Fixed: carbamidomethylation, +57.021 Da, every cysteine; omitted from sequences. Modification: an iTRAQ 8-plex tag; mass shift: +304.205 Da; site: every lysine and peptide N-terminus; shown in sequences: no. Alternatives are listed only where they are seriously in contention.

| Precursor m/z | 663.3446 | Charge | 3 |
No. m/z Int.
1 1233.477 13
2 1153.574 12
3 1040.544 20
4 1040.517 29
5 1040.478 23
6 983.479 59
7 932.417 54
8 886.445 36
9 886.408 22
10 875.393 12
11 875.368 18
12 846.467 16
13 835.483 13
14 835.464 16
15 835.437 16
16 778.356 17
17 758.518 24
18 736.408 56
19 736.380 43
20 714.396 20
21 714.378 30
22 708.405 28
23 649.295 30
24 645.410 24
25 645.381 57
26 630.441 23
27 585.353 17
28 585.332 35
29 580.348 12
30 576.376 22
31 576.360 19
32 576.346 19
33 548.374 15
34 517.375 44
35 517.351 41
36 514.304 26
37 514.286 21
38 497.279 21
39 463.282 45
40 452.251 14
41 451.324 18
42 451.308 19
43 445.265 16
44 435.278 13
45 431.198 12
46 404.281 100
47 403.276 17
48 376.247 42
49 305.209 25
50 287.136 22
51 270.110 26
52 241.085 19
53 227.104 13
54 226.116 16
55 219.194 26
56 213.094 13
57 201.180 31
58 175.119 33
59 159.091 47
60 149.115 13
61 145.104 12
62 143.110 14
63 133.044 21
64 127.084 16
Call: ASLCVLGPGDEAPLER, confident
Modified residues: only the fixed ones | Mass error: -11.6 ppm | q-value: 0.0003 | From protein: C2 domain-containing protein (DYSF, A0ABI7XT33) | Taxon: Felis catus | Neutral mass: 1987.012 Da
What each peak is:
y1: 175.119
y4: 514.304
y5: 585.332
y6: 714.378
y9: 983.479
y10: 1040.517
y11: 1153.574
b1: 376.247
b2: 463.282
b3: 576.360
b4: 736.408
b5: 835.464
y2-NH3: 287.136
y4-NH3: 497.279
b2-H2O: 445.265
a3: 548.374
a4: 708.405
PGD internal: 270.110
imm(C(cam)): 133.044

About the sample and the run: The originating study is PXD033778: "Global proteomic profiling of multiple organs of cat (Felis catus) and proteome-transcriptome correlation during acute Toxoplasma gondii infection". The sample was obtained from Felis catus. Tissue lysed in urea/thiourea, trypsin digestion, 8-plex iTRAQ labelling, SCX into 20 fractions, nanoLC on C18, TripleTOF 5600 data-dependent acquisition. Recorded for this sample: time: 7 days post-infection. The proteins had been digested by trypsin. Spectra from TripleTOF 5600.